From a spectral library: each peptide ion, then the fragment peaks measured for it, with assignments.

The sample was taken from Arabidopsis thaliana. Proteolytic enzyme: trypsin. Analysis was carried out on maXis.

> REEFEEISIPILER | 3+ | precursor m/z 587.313
211.142, int 3 = int. IP
215.139, int 3
225.099, int 2
240.132, int 1
241.081, int 2
247.143, int 1
249.124, int 1
286.137, int 2
294.144, int 2
311.154, int 3
314.195, int 15 = y5²⁺
325.234, int 2
383.215, int 2
390.211, int 1
400.217, int 2 = y3-NH3
406.160, int 1 = int. EEF
415.197, int 3 = b3
416.191, int 1
416.230, int 2
417.246, int 13 = y3
459.257, int 2
464.755, int 16
492.727, int 2
501.730, int 3 = b8-H2O²⁺
510.734, int 4 = b8²⁺
525.246, int 1
530.329, int 7 = y4
544.238, int 2
551.250, int 2
562.260, int 7 = b4
567.349, int 2
585.356, int 2
604.287, int 1
609.373, int 1 = y5-H2O
610.357, int 4 = y5-NH3
621.313, int 6
627.382, int 100 = y5
658.384, int 1
663.315, int 2
667.260, int 1
687.333, int 1
691.306, int 18 = b5
699.372, int 2
734.409, int 2
740.465, int 6 = y6
748.400, int 1
762.360, int 2
781.458, int 3
792.350, int 4 = a6
802.327, int 4 = b6-H2O
803.313, int 1 = b6-NH3
820.293, int 2
820.345, int 40 = b6
827.500, int 17 = y7
831.453, int 7
928.503, int 5
933.432, int 6 = b7
992.465, int 3 = a8
1002.450, int 14 = b8-H2O
1004.465, int 3
1020.460, int 14 = b8
1105.556, int 2 = a9
1133.552, int 2 = b9
1134.541, int 2
ID confidence: 0.99

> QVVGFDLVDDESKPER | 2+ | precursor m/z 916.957
228.134, int 4 = b2
250.126, int 3
332.160, int 5
347.195, int 3
350.176, int 6
384.229, int 3 = b4
401.213, int 14 = y3
431.225, int 11
503.293, int 4
528.271, int 3
530.287, int 4
532.278, int 4
550.283, int 3
554.282, int 4
616.344, int 3 = y5
643.304, int 3 = y11-NH3²⁺
649.336, int 4
661.315, int 5
677.356, int 3
679.328, int 5
704.374, int 3
742.381, int 5 = b7-NH3
745.387, int 4 = y6
753.860, int 3 = y13²⁺
754.867, int 3
760.387, int 8
778.397, int 4
803.392, int 14 = y14²⁺
803.419, int 6
821.441, int 4
841.451, int 4 = b8-NH3
858.470, int 5 = b8
860.404, int 6 = y7
898.450, int 6
899.499, int 3
904.474, int 3
906.459, int 6
907.943, int 100 = precursor-H2O²⁺
912.465, int 3
913.537, int 3
914.423, int 42
914.456, int 20
914.496, int 15
914.537, int 19
919.461, int 13
919.515, int 13
957.412, int 4 = y8-H2O
973.508, int 3 = b9
975.437, int 12 = y8
1018.516, int 6
1036.532, int 10
1074.504, int 7 = y9
1136.602, int 3
1187.580, int 3 = y10
1188.594, int 7
1245.624, int 3
1264.641, int 4
1302.598, int 11
1302.627, int 4 = y11
1347.668, int 7
1365.685, int 3
1432.686, int 3 = b13
1506.713, int 10 = y13
1605.776, int 11 = y14
ID confidence: 0.99

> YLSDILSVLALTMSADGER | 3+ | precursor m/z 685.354
249.158, int 24 = a2
255.133, int 13
293.113, int 12
300.192, int 15 = int. LSV
322.211, int 12
341.017, int 24
353.197, int 10
361.181, int 79 = y3
388.172, int 17
395.136, int 12
400.757, int 10
429.083, int 15
433.684, int 20 = y8²⁺
437.275, int 11
466.298, int 15
476.207, int 22 = y4
479.208, int 16 = b4
481.215, int 15 = y9-H2O²⁺
483.239, int 9
506.264, int 10
515.221, int 43
525.214, int 16
543.339, int 15
547.244, int 30 = y5
592.295, int 5 = b5
629.296, int 20
634.281, int 100 = y6
661.317, int 17
665.307, int 12
760.386, int 21
765.320, int 74 = y7
774.400, int 6 = b7-H2O
776.422, int 12
792.410, int 11 = b7
799.452, int 16
823.481, int 12
866.366, int 69 = y8
873.467, int 13 = b8-H2O
889.509, int 8
891.490, int 19 = b8
929.552, int 11
964.437, int 10
979.450, int 61 = y9
1050.507, int 18 = y10
1051.488, int 23
1147.546, int 11
ID confidence: 0.99